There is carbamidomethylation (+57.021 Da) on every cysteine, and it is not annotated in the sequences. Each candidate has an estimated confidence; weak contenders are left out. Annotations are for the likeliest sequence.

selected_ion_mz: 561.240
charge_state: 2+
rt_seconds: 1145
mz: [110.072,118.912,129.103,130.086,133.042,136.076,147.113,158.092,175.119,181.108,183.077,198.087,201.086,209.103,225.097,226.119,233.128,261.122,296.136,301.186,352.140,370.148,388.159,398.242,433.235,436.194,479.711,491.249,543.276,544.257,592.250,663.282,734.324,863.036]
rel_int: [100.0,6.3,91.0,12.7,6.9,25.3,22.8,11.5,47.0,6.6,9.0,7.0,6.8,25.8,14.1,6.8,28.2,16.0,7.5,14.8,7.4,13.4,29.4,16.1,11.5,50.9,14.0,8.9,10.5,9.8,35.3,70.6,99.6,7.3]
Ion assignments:
| m/z | ion |
|---|---|
| 175.119 | y1+ +R |
| 592.250 | y5+ |
| 663.282 | y6+ +A |
| 734.324 | y7+ +A |
| 436.194 | y8++ +H |
| 479.711 | y9++ +S |
| 388.159 | b3+ +YSH |
| 158.092 | y1-NH3+ |
| 370.148 | b3-H2O+ |
| 181.108 | int HA-CO |
| 209.103 | int HA |
| 225.097 | int SH |
| 296.136 | int SHA |
| 110.072 | imm(H) |
| 133.042 | imm(C(cam)) |
| 136.076 | imm(Y) |
Best candidate: YSHAAGECAR (90%)
PTMs: only the fixed ones | Monoisotopic mass: 1120.4720 Da | Intensity explained: 66% | Bonds covered: 6 of 9 | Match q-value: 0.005 | Observed mass: 1120.465 Da

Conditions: Sample origin: Homo sapiens. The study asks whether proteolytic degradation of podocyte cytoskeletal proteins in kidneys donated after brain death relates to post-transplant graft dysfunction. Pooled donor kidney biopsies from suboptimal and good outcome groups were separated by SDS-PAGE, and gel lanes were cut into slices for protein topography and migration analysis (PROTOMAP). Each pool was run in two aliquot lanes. Recorded for this sample: run type: fraction series; material: kidney cortex biopsy, pooled; fraction: gel slice 14. enzyme=trypsin. These spectra were measured on Q Exactive HF.